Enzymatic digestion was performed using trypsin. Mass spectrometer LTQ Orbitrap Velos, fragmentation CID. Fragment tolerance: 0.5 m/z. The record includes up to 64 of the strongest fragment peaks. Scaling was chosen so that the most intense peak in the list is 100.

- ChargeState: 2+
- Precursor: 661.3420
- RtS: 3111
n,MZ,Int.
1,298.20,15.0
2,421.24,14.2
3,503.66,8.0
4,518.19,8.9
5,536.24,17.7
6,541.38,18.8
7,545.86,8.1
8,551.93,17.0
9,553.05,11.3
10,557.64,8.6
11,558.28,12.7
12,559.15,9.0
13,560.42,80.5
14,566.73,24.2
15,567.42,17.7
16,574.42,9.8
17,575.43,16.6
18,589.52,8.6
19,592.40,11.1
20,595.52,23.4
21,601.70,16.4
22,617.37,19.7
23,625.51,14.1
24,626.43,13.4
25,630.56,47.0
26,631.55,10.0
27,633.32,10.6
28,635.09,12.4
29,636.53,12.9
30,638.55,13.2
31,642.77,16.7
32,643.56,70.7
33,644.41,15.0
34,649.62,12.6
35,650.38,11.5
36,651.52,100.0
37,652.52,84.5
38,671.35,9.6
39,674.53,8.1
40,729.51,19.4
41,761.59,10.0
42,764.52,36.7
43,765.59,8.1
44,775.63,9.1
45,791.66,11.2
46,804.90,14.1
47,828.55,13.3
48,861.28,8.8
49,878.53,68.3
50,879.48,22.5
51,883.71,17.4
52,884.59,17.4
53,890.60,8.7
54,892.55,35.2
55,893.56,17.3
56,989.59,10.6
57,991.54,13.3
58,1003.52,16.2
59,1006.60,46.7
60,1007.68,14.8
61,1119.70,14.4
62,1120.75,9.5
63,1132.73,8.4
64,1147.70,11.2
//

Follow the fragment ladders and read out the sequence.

Precursor record: m/z 661.3420 | charge 2+ | neutral mass 1320.669 Da.

Starting from water plus a proton (19.018), the y series reads from the C-terminus:
y? 421.24: +402.22 = a gap, left open
y? 536.24: +115.00 = D
y? 651.52: +115.28 = D
y? 764.52: +113.00 = L/I
y? 878.53: +114.01 = N
y? 1006.60: +128.07 = K/Q
y? 1119.70: +113.10 = L/I
Final y -> MH+: 201.98 = a mass that would fit A + M, or D + S, or T + T

The b series goes from the N-terminus, and its starting value is a proton (1.007):
b? 558.28: +557.27 = a gap, left open
b? 1147.70: +589.42 = a gap, left open
From the last b ion to the whole peptide (MH+, less water): 155.97 = R

From b 1147.70, y 421.24 and the neutral mass: 246.26 = a mass that would fit D + M, or F + V, or M(+15.99) + V

From these steps alone: [201.98]L(K/Q)NLDD[246.26]R. Read L as L or I.

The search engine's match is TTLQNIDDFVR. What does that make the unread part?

201.98 Da is TT, whose residues add up to 202.095.
246.26 Da is FV, whose residues add up to 246.137.
Total: 1320.667 Da calculated, 1320.669 Da from the precursor.

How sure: 0.99
Ions assigned: y5 (651.52), y9^2+ (560.42), y7 (878.53), y8 (1006.60), y6 (764.52), y7 M+1 (879.48), b5-17 (541.38), y4 (536.24), b3-18 (298.20), y8 M+1 (1007.68), y9 (1119.70), y3 (421.24), b5 (558.28), b10 (1147.70), y8-17 (989.59), y9 M+1 (1120.75), y6 M+1 (765.59)